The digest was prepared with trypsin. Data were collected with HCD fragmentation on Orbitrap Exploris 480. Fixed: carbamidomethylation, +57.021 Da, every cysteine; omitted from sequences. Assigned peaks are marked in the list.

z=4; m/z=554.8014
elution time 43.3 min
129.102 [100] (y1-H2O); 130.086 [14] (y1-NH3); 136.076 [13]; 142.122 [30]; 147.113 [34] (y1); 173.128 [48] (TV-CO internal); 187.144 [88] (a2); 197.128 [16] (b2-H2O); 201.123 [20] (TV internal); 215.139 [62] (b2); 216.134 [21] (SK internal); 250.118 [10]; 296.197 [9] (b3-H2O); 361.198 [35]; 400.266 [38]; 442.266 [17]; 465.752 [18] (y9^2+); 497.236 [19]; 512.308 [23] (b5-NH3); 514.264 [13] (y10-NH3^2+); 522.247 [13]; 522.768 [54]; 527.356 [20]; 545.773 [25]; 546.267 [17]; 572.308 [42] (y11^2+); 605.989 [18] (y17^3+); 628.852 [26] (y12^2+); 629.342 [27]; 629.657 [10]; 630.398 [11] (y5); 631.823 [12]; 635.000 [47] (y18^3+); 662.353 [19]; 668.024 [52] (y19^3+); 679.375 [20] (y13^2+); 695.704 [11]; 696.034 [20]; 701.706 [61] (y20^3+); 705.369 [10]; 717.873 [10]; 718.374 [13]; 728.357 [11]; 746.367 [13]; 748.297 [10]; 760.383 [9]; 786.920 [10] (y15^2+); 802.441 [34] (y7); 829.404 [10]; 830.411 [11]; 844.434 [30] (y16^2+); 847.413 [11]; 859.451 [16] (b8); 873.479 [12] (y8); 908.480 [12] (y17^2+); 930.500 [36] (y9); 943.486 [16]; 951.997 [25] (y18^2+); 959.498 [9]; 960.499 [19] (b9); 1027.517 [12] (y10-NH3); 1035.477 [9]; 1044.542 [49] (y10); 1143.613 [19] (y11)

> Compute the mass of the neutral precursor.
It is 2215.176 Da, since (m/z − 1.00728) × 4 gives that value.

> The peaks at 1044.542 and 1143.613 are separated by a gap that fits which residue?
The spacing comes out at 99.071. That corresponds to valine (V), residue mass 99.068.

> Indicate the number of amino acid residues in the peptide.
Peptide length = 21 residues.

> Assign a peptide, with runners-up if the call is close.
ITVSKDNTTIVNGAGDKQNIK (confident)

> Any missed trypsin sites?
No cut occurred after K5 and K17, so the count is 2.